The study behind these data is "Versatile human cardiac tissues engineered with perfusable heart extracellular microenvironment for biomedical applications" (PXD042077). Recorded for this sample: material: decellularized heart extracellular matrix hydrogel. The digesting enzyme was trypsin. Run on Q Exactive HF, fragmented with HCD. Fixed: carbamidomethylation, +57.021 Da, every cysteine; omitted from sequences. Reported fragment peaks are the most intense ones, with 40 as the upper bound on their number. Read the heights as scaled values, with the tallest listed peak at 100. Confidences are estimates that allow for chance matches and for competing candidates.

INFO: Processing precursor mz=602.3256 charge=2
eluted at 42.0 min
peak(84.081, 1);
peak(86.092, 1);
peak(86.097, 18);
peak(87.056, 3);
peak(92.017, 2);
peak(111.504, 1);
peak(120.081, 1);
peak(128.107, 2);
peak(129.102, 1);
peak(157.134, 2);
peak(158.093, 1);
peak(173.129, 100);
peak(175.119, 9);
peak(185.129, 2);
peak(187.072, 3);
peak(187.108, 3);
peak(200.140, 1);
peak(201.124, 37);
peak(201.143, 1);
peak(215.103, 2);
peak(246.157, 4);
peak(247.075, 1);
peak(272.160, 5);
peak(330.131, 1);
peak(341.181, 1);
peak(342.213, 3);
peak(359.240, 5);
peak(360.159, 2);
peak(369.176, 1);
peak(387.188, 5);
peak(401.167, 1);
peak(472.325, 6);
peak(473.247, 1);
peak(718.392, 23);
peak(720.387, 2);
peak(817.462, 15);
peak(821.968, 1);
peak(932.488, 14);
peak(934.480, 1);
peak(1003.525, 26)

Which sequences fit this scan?
SLADVDMILAR
Chance of being right: 0.99

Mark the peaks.
- imm(L/I), 86.097
- int(LA-CO), 157.134
- y1-NH3, 158.093
- a2, 173.129
- y1, 175.119
- int(LA), 185.129
- int(AD), 187.072
- int(DV-CO), 187.108
- b2, 201.124
- int(DV), 215.103
- y2, 246.157
- int(DM), 247.075
- b3, 272.160
- int(DVD), 330.131
- y3-NH3, 342.213
- y3, 359.240
- int(DMI), 360.159
- b4-H2O, 369.176
- b4, 387.188
- int(ADVD), 401.167
- y4, 472.325
- int(DMIL), 473.247
- y6, 718.392
- y7, 817.462
- y8, 932.488
- y9, 1003.525

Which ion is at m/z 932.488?
At m/z 932.488: y8, corresponding to the last 8 residues (DVDMILAR), charge 1+.

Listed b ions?
b2, b3 and b4.

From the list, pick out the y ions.
y1, y2, y3, y4, y6, y7, y8 and y9.

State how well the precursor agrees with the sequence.
The theoretical m/z is 602.3237, which gives an error of +3.1 ppm.